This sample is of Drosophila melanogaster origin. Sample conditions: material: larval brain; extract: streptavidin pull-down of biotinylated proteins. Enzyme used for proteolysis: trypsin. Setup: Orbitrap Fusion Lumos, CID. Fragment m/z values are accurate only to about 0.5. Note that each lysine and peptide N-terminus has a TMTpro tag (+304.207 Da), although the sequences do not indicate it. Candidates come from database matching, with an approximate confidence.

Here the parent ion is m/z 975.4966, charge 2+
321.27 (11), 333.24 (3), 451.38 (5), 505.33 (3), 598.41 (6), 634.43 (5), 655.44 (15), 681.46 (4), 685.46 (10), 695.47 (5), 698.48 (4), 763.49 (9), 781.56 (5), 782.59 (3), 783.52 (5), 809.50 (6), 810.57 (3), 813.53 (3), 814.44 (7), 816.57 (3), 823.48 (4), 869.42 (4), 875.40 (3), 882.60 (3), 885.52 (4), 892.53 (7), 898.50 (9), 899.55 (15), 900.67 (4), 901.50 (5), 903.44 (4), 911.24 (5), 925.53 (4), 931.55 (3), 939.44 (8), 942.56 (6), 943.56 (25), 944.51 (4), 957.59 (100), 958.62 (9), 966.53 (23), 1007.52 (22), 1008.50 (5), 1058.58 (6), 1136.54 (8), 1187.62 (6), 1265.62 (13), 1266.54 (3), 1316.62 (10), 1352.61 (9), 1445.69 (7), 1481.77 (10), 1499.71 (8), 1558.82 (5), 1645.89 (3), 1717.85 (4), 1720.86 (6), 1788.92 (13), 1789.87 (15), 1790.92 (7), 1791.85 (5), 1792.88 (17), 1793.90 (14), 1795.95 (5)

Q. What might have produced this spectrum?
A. SLEEEDEESFK
Probability correct: 99%
Could also be: none in contention

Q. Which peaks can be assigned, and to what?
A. y1 +K = 451.38, y2 +F = 598.41, y3 +S = 685.46, y4 +E = 814.44, y5 +E = 943.56, y6 +D = 1058.58, y7 +E = 1187.62, y8 +E = 1316.62, y9 +E = 1445.69, y10 +L = 1558.82, b2 +SL = 505.33, b3 +E = 634.43, b4 +E = 763.49, b5 +E = 892.53, b6 +D = 1007.52, b7 +E = 1136.54, b8 +E = 1265.62, b9 +S = 1352.61, b10 +F = 1499.71, y5-H2O = 925.53, b10-H2O = 1481.77, precursor-H2O²⁺ = 966.53, y5 13C = 944.51, b6 13C = 1008.50, b8 13C = 1266.54

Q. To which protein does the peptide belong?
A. Large ribosomal subunit protein uL18 (RpL5, Q9W5R8), residues 210 to 220.

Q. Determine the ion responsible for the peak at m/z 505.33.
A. Peak at m/z 505.33, assigned b2: the first 2 residues (SL), charge 1+.